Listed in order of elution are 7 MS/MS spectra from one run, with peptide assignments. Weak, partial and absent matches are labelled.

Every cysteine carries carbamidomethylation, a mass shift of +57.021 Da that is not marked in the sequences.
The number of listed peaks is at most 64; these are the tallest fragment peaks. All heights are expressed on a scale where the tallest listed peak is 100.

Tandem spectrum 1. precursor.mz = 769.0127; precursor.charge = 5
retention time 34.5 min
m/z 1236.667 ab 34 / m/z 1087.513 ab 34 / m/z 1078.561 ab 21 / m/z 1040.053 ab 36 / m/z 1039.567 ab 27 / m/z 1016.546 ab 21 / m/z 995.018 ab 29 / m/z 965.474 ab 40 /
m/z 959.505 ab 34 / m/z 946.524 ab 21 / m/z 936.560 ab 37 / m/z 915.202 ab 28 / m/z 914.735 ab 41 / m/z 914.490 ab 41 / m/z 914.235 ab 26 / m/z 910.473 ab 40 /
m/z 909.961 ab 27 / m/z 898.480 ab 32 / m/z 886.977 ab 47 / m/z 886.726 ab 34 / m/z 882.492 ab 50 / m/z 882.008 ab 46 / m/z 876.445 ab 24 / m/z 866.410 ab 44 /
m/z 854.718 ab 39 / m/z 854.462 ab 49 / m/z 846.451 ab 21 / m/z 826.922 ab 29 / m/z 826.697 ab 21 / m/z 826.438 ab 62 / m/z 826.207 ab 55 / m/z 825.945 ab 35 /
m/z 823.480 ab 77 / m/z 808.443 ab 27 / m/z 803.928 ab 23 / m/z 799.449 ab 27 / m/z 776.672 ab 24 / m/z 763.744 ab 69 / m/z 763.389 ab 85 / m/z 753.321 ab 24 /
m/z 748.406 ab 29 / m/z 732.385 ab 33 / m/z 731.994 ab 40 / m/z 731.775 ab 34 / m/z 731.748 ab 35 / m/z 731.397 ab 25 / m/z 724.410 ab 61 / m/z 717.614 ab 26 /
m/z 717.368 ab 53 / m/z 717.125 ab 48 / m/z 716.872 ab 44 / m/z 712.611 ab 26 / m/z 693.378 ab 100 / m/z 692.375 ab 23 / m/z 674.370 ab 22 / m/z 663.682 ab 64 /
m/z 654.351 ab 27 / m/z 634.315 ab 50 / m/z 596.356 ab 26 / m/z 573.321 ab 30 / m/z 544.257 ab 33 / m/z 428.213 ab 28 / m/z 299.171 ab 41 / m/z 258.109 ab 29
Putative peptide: VAQELAQLTGHPFVTAPNKFEALAANDALVQAHGALK
Match confidence: 0.90
Also possible: n/a
Peak identities:
m/z 1236.667 ab 34 annotation y12 / m/z 1087.513 ab 34 annotation none / m/z 1078.561 ab 21 annotation none / m/z 1040.053 ab 36 annotation none / m/z 1039.567 ab 27 annotation none / m/z 1016.546 ab 21 annotation none / m/z 995.018 ab 29 annotation none / m/z 965.474 ab 40 annotation none /
m/z 959.505 ab 34 annotation none / m/z 946.524 ab 21 annotation none / m/z 936.560 ab 37 annotation y9 / m/z 915.202 ab 28 annotation none / m/z 914.735 ab 41 annotation none / m/z 914.490 ab 41 annotation none / m/z 914.235 ab 26 annotation none / m/z 910.473 ab 40 annotation none /
m/z 909.961 ab 27 annotation none / m/z 898.480 ab 32 annotation y26 3+ / m/z 886.977 ab 47 annotation none / m/z 886.726 ab 34 annotation none / m/z 882.492 ab 50 annotation none / m/z 882.008 ab 46 annotation none / m/z 876.445 ab 24 annotation none / m/z 866.410 ab 44 annotation none /
m/z 854.718 ab 39 annotation none / m/z 854.462 ab 49 annotation none / m/z 846.451 ab 21 annotation y17 2+ / m/z 826.922 ab 29 annotation none / m/z 826.697 ab 21 annotation none / m/z 826.438 ab 62 annotation none / m/z 826.207 ab 55 annotation none / m/z 825.945 ab 35 annotation none /
m/z 823.480 ab 77 annotation y8 / m/z 808.443 ab 27 annotation none / m/z 803.928 ab 23 annotation none / m/z 799.449 ab 27 annotation none / m/z 776.672 ab 24 annotation none / m/z 763.744 ab 69 annotation none / m/z 763.389 ab 85 annotation none / m/z 753.321 ab 24 annotation none /
m/z 748.406 ab 29 annotation none / m/z 732.385 ab 33 annotation none / m/z 731.994 ab 40 annotation none / m/z 731.775 ab 34 annotation none / m/z 731.748 ab 35 annotation none / m/z 731.397 ab 25 annotation none / m/z 724.410 ab 61 annotation y7 / m/z 717.614 ab 26 annotation none /
m/z 717.368 ab 53 annotation none / m/z 717.125 ab 48 annotation none / m/z 716.872 ab 44 annotation none / m/z 712.611 ab 26 annotation none / m/z 693.378 ab 100 annotation none / m/z 692.375 ab 23 annotation none / m/z 674.370 ab 22 annotation none / m/z 663.682 ab 64 annotation none /
m/z 654.351 ab 27 annotation y13 2+ / m/z 634.315 ab 50 annotation none / m/z 596.356 ab 26 annotation y6 / m/z 573.321 ab 30 annotation none / m/z 544.257 ab 33 annotation none / m/z 428.213 ab 28 annotation b4 / m/z 299.171 ab 41 annotation b3 / m/z 258.109 ab 29 annotation none

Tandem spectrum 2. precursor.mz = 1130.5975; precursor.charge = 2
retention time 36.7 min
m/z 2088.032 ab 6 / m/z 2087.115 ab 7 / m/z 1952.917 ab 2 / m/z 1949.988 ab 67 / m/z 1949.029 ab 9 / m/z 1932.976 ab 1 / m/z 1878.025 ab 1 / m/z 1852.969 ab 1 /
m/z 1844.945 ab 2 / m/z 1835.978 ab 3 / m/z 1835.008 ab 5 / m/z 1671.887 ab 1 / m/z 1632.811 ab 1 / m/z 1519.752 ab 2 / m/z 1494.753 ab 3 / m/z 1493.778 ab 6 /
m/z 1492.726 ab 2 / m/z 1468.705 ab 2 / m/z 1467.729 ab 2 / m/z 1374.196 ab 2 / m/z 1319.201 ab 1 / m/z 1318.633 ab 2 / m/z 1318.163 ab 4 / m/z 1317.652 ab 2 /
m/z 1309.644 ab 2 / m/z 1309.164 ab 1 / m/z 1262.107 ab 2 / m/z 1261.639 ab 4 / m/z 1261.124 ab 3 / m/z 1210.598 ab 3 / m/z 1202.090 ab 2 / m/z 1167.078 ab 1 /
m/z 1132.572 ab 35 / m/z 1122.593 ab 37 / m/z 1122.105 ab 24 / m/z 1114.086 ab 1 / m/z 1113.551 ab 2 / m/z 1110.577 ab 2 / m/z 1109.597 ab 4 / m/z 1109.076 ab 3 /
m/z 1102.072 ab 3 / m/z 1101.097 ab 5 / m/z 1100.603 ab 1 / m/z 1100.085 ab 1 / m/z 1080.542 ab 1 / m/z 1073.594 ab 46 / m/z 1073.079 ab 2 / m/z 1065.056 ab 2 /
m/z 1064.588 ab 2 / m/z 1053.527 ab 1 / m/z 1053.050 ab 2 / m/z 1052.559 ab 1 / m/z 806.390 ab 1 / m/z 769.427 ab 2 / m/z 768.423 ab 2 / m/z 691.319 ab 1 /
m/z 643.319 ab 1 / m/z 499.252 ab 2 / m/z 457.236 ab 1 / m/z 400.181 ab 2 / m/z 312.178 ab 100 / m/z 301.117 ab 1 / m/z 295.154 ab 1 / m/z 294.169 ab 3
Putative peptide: DGQVVIRPIMYIALTYDHR
Match confidence: 0.75
Also possible: DGQVVIRPIM(ox)FIALTYDHR (0.15)
More than one peptide fits the precursor and some of the fragments.
Peak identities for the leading candidate:
m/z 2088.032 ab 6 annotation none / m/z 2087.115 ab 7 annotation none / m/z 1952.917 ab 2 annotation none / m/z 1949.988 ab 67 annotation none / m/z 1949.029 ab 9 annotation b17 / m/z 1932.976 ab 1 annotation none / m/z 1878.025 ab 1 annotation none / m/z 1852.969 ab 1 annotation none /
m/z 1844.945 ab 2 annotation none / m/z 1835.978 ab 3 annotation none / m/z 1835.008 ab 5 annotation none / m/z 1671.887 ab 1 annotation none / m/z 1632.811 ab 1 annotation none / m/z 1519.752 ab 2 annotation none / m/z 1494.753 ab 3 annotation none / m/z 1493.778 ab 6 annotation none /
m/z 1492.726 ab 2 annotation none / m/z 1468.705 ab 2 annotation none / m/z 1467.729 ab 2 annotation none / m/z 1374.196 ab 2 annotation none / m/z 1319.201 ab 1 annotation none / m/z 1318.633 ab 2 annotation none / m/z 1318.163 ab 4 annotation none / m/z 1317.652 ab 2 annotation none /
m/z 1309.644 ab 2 annotation none / m/z 1309.164 ab 1 annotation none / m/z 1262.107 ab 2 annotation none / m/z 1261.639 ab 4 annotation none / m/z 1261.124 ab 3 annotation none / m/z 1210.598 ab 3 annotation none / m/z 1202.090 ab 2 annotation none / m/z 1167.078 ab 1 annotation none /
m/z 1132.572 ab 35 annotation none / m/z 1122.593 ab 37 annotation none / m/z 1122.105 ab 24 annotation p-NH3 2+ / m/z 1114.086 ab 1 annotation none / m/z 1113.551 ab 2 annotation none / m/z 1110.577 ab 2 annotation none / m/z 1109.597 ab 4 annotation b10 / m/z 1109.076 ab 3 annotation none /
m/z 1102.072 ab 3 annotation none / m/z 1101.097 ab 5 annotation none / m/z 1100.603 ab 1 annotation none / m/z 1100.085 ab 1 annotation none / m/z 1080.542 ab 1 annotation none / m/z 1073.594 ab 46 annotation none / m/z 1073.079 ab 2 annotation y18 2+ / m/z 1065.056 ab 2 annotation none /
m/z 1064.588 ab 2 annotation y18-NH3 2+ / m/z 1053.527 ab 1 annotation none / m/z 1053.050 ab 2 annotation none / m/z 1052.559 ab 1 annotation none / m/z 806.390 ab 1 annotation none / m/z 769.427 ab 2 annotation none / m/z 768.423 ab 2 annotation b7 / m/z 691.319 ab 1 annotation y5 /
m/z 643.319 ab 1 annotation none / m/z 499.252 ab 2 annotation b5 / m/z 457.236 ab 1 annotation none / m/z 400.181 ab 2 annotation b4 / m/z 312.178 ab 100 annotation y2 / m/z 301.117 ab 1 annotation b3 / m/z 295.154 ab 1 annotation y2-NH3 / m/z 294.169 ab 3 annotation y2-H2O

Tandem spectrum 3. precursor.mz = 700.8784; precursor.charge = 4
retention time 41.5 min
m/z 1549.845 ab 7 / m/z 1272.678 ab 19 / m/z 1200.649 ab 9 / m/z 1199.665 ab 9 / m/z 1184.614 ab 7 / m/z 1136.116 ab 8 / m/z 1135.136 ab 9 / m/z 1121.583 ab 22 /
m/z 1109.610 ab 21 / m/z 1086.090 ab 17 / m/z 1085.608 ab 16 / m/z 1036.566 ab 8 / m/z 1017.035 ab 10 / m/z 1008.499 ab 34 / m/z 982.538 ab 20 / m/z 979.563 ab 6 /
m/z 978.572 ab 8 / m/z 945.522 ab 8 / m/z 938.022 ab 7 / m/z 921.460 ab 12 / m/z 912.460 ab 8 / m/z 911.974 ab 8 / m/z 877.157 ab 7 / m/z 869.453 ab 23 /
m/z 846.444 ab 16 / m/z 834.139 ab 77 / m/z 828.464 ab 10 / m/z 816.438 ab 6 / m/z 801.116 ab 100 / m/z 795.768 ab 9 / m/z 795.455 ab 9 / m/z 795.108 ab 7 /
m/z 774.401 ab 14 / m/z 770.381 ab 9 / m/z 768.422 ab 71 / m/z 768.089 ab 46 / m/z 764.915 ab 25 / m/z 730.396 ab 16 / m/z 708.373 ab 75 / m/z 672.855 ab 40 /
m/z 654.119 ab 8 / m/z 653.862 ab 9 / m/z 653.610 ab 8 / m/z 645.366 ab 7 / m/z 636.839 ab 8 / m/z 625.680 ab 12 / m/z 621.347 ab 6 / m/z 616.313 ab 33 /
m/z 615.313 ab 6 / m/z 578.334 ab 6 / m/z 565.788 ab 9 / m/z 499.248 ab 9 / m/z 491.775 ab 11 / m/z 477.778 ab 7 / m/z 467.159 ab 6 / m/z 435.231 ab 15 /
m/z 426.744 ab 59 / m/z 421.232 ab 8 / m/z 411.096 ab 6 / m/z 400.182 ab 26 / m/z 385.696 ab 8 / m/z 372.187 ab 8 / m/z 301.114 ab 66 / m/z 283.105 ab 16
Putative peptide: DGQVVIRPIMYIALTYDHRLVDGR
Match confidence: 0.99
Also possible: n/a
Peak identities:
m/z 1549.845 ab 7 annotation none / m/z 1272.678 ab 19 annotation b11 / m/z 1200.649 ab 9 annotation none / m/z 1199.665 ab 9 annotation none / m/z 1184.614 ab 7 annotation none / m/z 1136.116 ab 8 annotation none / m/z 1135.136 ab 9 annotation none / m/z 1121.583 ab 22 annotation b19 2+ /
m/z 1109.610 ab 21 annotation b10 / m/z 1086.090 ab 17 annotation y18-H2O 2+ / m/z 1085.608 ab 16 annotation none / m/z 1036.566 ab 8 annotation none / m/z 1017.035 ab 10 annotation y17 2+ / m/z 1008.499 ab 34 annotation none / m/z 982.538 ab 20 annotation none / m/z 979.563 ab 6 annotation none /
m/z 978.572 ab 8 annotation b9 / m/z 945.522 ab 8 annotation none / m/z 938.022 ab 7 annotation none / m/z 921.460 ab 12 annotation none / m/z 912.460 ab 8 annotation none / m/z 911.974 ab 8 annotation y15 2+ / m/z 877.157 ab 7 annotation none / m/z 869.453 ab 23 annotation none /
m/z 846.444 ab 16 annotation y14 2+ / m/z 834.139 ab 77 annotation y21 3+ / m/z 828.464 ab 10 annotation none / m/z 816.438 ab 6 annotation none / m/z 801.116 ab 100 annotation y20 3+ / m/z 795.768 ab 9 annotation none / m/z 795.455 ab 9 annotation none / m/z 795.108 ab 7 annotation none /
m/z 774.401 ab 14 annotation none / m/z 770.381 ab 9 annotation none / m/z 768.422 ab 71 annotation y19 3+ 13C / m/z 768.089 ab 46 annotation y19 3+ / m/z 764.915 ab 25 annotation y13 2+ / m/z 730.396 ab 16 annotation y18 3+ / m/z 708.373 ab 75 annotation y12 2+ / m/z 672.855 ab 40 annotation y11 2+ /
m/z 654.119 ab 8 annotation none / m/z 653.862 ab 9 annotation none / m/z 653.610 ab 8 annotation none / m/z 645.366 ab 7 annotation none / m/z 636.839 ab 8 annotation b11 2+ / m/z 625.680 ab 12 annotation none / m/z 621.347 ab 6 annotation none / m/z 616.313 ab 33 annotation y10 2+ /
m/z 615.313 ab 6 annotation none / m/z 578.334 ab 6 annotation none / m/z 565.788 ab 9 annotation y9 2+ / m/z 499.248 ab 9 annotation b5 / m/z 491.775 ab 11 annotation none / m/z 477.778 ab 7 annotation none / m/z 467.159 ab 6 annotation none / m/z 435.231 ab 15 annotation none /
m/z 426.744 ab 59 annotation y7 2+ / m/z 421.232 ab 8 annotation none / m/z 411.096 ab 6 annotation none / m/z 400.182 ab 26 annotation b4 / m/z 385.696 ab 8 annotation none / m/z 372.187 ab 8 annotation a4 / m/z 301.114 ab 66 annotation b3 / m/z 283.105 ab 16 annotation b3-H2O

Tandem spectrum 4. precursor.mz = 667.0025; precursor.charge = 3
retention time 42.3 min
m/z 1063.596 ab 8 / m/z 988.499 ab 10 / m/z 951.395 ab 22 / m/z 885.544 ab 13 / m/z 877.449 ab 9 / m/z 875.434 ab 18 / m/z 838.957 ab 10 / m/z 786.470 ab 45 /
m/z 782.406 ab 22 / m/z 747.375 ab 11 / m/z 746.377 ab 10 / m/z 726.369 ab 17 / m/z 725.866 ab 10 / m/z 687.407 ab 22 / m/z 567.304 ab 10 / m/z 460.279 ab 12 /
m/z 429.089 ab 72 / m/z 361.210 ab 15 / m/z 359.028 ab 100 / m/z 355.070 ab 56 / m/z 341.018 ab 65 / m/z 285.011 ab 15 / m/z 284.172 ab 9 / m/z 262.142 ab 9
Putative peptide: FTTEEEVDYVVNLVVDK
Match confidence: 0.90
Also possible: n/a
Peak identities:
m/z 1063.596 ab 8 annotation none / m/z 988.499 ab 10 annotation none / m/z 951.395 ab 22 annotation b8 / m/z 885.544 ab 13 annotation y8 / m/z 877.449 ab 9 annotation none / m/z 875.434 ab 18 annotation none / m/z 838.957 ab 10 annotation none / m/z 786.470 ab 45 annotation y7 /
m/z 782.406 ab 22 annotation none / m/z 747.375 ab 11 annotation none / m/z 746.377 ab 10 annotation none / m/z 726.369 ab 17 annotation none / m/z 725.866 ab 10 annotation none / m/z 687.407 ab 22 annotation y6 / m/z 567.304 ab 10 annotation none / m/z 460.279 ab 12 annotation y4 /
m/z 429.089 ab 72 annotation none / m/z 361.210 ab 15 annotation y3 / m/z 359.028 ab 100 annotation none / m/z 355.070 ab 56 annotation none / m/z 341.018 ab 65 annotation none / m/z 285.011 ab 15 annotation none / m/z 284.172 ab 9 annotation none / m/z 262.142 ab 9 annotation y2

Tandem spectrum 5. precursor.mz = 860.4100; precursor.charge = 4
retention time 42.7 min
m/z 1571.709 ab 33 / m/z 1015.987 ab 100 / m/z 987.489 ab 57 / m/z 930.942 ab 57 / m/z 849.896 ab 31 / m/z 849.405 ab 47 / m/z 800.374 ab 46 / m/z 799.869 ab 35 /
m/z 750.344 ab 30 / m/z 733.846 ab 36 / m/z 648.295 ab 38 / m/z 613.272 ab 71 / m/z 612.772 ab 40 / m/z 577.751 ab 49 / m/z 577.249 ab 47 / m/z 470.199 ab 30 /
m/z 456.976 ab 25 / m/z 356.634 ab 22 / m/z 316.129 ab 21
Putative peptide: QHNEDAMLVDAALGLYVVADGMGGHAAGEVASNR
Match confidence: 0.90
Also possible: n/a
Peak identities:
m/z 1571.709 ab 33 annotation none / m/z 1015.987 ab 100 annotation y21 2+ / m/z 987.489 ab 57 annotation y20 2+ / m/z 930.942 ab 57 annotation y19 2+ / m/z 849.896 ab 31 annotation none / m/z 849.405 ab 47 annotation y18 2+ / m/z 800.374 ab 46 annotation y17 2+ 13C / m/z 799.869 ab 35 annotation y17 2+ /
m/z 750.344 ab 30 annotation y16 2+ / m/z 733.846 ab 36 annotation none / m/z 648.295 ab 38 annotation b12 2+ / m/z 613.272 ab 71 annotation none / m/z 612.772 ab 40 annotation b11 2+ / m/z 577.751 ab 49 annotation b10 2+ 13C / m/z 577.249 ab 47 annotation b10 2+ / m/z 470.199 ab 30 annotation b8 2+ /
m/z 456.976 ab 25 annotation none / m/z 356.634 ab 22 annotation none / m/z 316.129 ab 21 annotation none

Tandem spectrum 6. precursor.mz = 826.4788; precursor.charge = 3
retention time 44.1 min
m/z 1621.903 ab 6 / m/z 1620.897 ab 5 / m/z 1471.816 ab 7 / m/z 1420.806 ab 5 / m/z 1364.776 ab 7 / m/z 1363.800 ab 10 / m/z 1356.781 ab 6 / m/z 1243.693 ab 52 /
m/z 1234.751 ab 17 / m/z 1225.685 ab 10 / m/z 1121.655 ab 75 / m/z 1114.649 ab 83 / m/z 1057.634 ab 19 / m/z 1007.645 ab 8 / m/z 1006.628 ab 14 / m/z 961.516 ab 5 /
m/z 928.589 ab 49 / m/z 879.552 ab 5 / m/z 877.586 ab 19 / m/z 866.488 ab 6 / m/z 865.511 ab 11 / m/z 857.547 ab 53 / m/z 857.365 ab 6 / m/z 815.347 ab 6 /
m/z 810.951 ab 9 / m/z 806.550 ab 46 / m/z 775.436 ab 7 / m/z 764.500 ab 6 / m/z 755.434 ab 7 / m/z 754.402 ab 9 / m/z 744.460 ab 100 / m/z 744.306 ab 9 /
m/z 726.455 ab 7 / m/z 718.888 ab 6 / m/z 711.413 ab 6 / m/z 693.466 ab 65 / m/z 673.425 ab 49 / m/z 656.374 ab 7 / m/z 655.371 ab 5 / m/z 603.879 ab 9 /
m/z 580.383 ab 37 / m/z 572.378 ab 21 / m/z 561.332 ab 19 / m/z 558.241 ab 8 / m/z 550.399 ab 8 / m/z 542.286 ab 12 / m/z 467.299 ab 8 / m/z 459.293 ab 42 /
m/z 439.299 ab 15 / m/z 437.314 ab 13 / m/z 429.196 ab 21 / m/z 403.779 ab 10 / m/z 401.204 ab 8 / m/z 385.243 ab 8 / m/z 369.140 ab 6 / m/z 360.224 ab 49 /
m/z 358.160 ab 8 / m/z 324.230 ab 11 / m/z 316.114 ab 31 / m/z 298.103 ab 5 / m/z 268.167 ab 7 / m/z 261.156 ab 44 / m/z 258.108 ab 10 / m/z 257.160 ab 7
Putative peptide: AGKPLLIIAEDIEGEALATLVVNK
Match confidence: 0.99
Also possible: n/a
Peak identities:
m/z 1621.903 ab 6 annotation b16 13C / m/z 1620.897 ab 5 annotation b16 / m/z 1471.816 ab 7 annotation y14 / m/z 1420.806 ab 5 annotation b14 / m/z 1364.776 ab 7 annotation none / m/z 1363.800 ab 10 annotation b13 / m/z 1356.781 ab 6 annotation y13 / m/z 1243.693 ab 52 annotation y12 /
m/z 1234.751 ab 17 annotation b12 / m/z 1225.685 ab 10 annotation y12-H2O / m/z 1121.655 ab 75 annotation b11 / m/z 1114.649 ab 83 annotation y11 / m/z 1057.634 ab 19 annotation y10 / m/z 1007.645 ab 8 annotation none / m/z 1006.628 ab 14 annotation b10 / m/z 961.516 ab 5 annotation none /
m/z 928.589 ab 49 annotation y9 / m/z 879.552 ab 5 annotation none / m/z 877.586 ab 19 annotation b9 / m/z 866.488 ab 6 annotation none / m/z 865.511 ab 11 annotation none / m/z 857.547 ab 53 annotation y8 / m/z 857.365 ab 6 annotation none / m/z 815.347 ab 6 annotation none /
m/z 810.951 ab 9 annotation b16 2+ / m/z 806.550 ab 46 annotation b8 / m/z 775.436 ab 7 annotation b15 2+ / m/z 764.500 ab 6 annotation none / m/z 755.434 ab 7 annotation none / m/z 754.402 ab 9 annotation none / m/z 744.460 ab 100 annotation y7 / m/z 744.306 ab 9 annotation none /
m/z 726.455 ab 7 annotation y7-H2O / m/z 718.888 ab 6 annotation none / m/z 711.413 ab 6 annotation none / m/z 693.466 ab 65 annotation b7 / m/z 673.425 ab 49 annotation y6 / m/z 656.374 ab 7 annotation none / m/z 655.371 ab 5 annotation none / m/z 603.879 ab 9 annotation none /
m/z 580.383 ab 37 annotation b6 / m/z 572.378 ab 21 annotation y5 / m/z 561.332 ab 19 annotation b11 2+ / m/z 558.241 ab 8 annotation none / m/z 550.399 ab 8 annotation int(PLLII) / m/z 542.286 ab 12 annotation none / m/z 467.299 ab 8 annotation b5 / m/z 459.293 ab 42 annotation y4 /
m/z 439.299 ab 15 annotation b9 2+ / m/z 437.314 ab 13 annotation int(PLLI) / m/z 429.196 ab 21 annotation int(IAED) / m/z 403.779 ab 10 annotation b8 2+ / m/z 401.204 ab 8 annotation none / m/z 385.243 ab 8 annotation int(ATLV) / m/z 369.140 ab 6 annotation none / m/z 360.224 ab 49 annotation y3 /
m/z 358.160 ab 8 annotation int(EDI) / m/z 324.230 ab 11 annotation int(PLL) / m/z 316.114 ab 31 annotation int(AED) / m/z 298.103 ab 5 annotation int(AED-H2O) / m/z 268.167 ab 7 annotation none / m/z 261.156 ab 44 annotation y2 / m/z 258.108 ab 10 annotation int(GEA) / m/z 257.160 ab 7 annotation b3

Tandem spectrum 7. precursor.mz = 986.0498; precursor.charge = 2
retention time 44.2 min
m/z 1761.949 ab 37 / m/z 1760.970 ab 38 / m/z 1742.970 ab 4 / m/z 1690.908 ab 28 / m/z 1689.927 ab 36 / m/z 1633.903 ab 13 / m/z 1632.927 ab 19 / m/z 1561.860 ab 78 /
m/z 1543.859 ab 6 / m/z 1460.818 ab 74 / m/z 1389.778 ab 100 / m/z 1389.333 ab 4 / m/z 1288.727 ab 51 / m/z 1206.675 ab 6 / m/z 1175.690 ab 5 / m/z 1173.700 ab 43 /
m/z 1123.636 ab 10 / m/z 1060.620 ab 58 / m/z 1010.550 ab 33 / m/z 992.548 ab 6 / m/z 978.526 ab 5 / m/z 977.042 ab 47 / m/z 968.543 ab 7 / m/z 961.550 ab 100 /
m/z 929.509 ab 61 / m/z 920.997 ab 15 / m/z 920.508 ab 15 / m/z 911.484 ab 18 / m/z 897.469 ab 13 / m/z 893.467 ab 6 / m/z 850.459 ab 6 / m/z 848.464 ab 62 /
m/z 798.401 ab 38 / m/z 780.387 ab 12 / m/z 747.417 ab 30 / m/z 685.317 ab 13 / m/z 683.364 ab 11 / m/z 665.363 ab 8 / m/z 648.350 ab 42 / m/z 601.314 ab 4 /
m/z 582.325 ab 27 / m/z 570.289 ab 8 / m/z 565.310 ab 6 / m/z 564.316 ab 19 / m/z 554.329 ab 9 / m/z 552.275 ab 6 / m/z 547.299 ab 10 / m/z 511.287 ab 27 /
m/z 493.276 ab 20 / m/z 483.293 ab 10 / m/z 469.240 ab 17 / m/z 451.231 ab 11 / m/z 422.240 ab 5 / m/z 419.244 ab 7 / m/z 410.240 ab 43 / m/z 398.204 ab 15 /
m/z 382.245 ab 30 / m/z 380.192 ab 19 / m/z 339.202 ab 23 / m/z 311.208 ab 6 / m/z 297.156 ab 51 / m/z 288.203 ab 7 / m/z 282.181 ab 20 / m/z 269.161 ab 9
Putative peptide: LPAGATATDLVLTVTQMLR
Match confidence: 0.99
Also possible: n/a
Peak identities:
m/z 1761.949 ab 37 annotation none / m/z 1760.970 ab 38 annotation y17 / m/z 1742.970 ab 4 annotation none / m/z 1690.908 ab 28 annotation none / m/z 1689.927 ab 36 annotation y16 / m/z 1633.903 ab 13 annotation none / m/z 1632.927 ab 19 annotation none / m/z 1561.860 ab 78 annotation y14 /
m/z 1543.859 ab 6 annotation y14-H2O / m/z 1460.818 ab 74 annotation y13 / m/z 1389.778 ab 100 annotation y12 / m/z 1389.333 ab 4 annotation none / m/z 1288.727 ab 51 annotation y11 / m/z 1206.675 ab 6 annotation b13-H2O / m/z 1175.690 ab 5 annotation none / m/z 1173.700 ab 43 annotation y10 /
m/z 1123.636 ab 10 annotation b12 / m/z 1060.620 ab 58 annotation y9 / m/z 1010.550 ab 33 annotation b11 / m/z 992.548 ab 6 annotation b11-H2O / m/z 978.526 ab 5 annotation none / m/z 977.042 ab 47 annotation p-H2O 2+ / m/z 968.543 ab 7 annotation none / m/z 961.550 ab 100 annotation y8 /
m/z 929.509 ab 61 annotation y18 2+ / m/z 920.997 ab 15 annotation y18-NH3 2+ / m/z 920.508 ab 15 annotation y18-H2O 2+ / m/z 911.484 ab 18 annotation b10 / m/z 897.469 ab 13 annotation none / m/z 893.467 ab 6 annotation b10-H2O / m/z 850.459 ab 6 annotation none / m/z 848.464 ab 62 annotation y7 /
m/z 798.401 ab 38 annotation b9 / m/z 780.387 ab 12 annotation b9-H2O / m/z 747.417 ab 30 annotation y6 / m/z 685.317 ab 13 annotation none / m/z 683.364 ab 11 annotation none / m/z 665.363 ab 8 annotation b8-H2O / m/z 648.350 ab 42 annotation y5 / m/z 601.314 ab 4 annotation none /
m/z 582.325 ab 27 annotation b7 / m/z 570.289 ab 8 annotation none / m/z 565.310 ab 6 annotation none / m/z 564.316 ab 19 annotation b7-H2O / m/z 554.329 ab 9 annotation a7 / m/z 552.275 ab 6 annotation none / m/z 547.299 ab 10 annotation y4 / m/z 511.287 ab 27 annotation b6 /
m/z 493.276 ab 20 annotation b6-H2O / m/z 483.293 ab 10 annotation a6 / m/z 469.240 ab 17 annotation int(PAGATA) / m/z 451.231 ab 11 annotation none / m/z 422.240 ab 5 annotation none / m/z 419.244 ab 7 annotation y3 / m/z 410.240 ab 43 annotation b5 / m/z 398.204 ab 15 annotation int(PAGAT) /
m/z 382.245 ab 30 annotation a5 / m/z 380.192 ab 19 annotation none / m/z 339.202 ab 23 annotation b4 / m/z 311.208 ab 6 annotation a4 / m/z 297.156 ab 51 annotation int(PAGA) / m/z 288.203 ab 7 annotation y2 / m/z 282.181 ab 20 annotation b3 / m/z 269.161 ab 9 annotation none

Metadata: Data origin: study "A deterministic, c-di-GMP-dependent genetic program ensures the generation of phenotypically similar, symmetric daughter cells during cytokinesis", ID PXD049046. The sample under study is from Myxococcus xanthus. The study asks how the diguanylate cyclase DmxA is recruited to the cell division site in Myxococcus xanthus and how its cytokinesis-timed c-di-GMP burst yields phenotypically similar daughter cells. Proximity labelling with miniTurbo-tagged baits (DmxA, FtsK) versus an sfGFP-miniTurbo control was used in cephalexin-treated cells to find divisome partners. Experimental condition: material: cells; treatment: biotin 100 µM and cephalexin 35 µg/ml; time: 4 h; medium: 1% CTT liquid medium; extract: streptavidin enrichment of biotinylated proteins, on-bead tryptic digest. The protein sample was treated with trypsin for digestion. The fragmentation method was HCD, and the measurements were made on Orbitrap Exploris 480.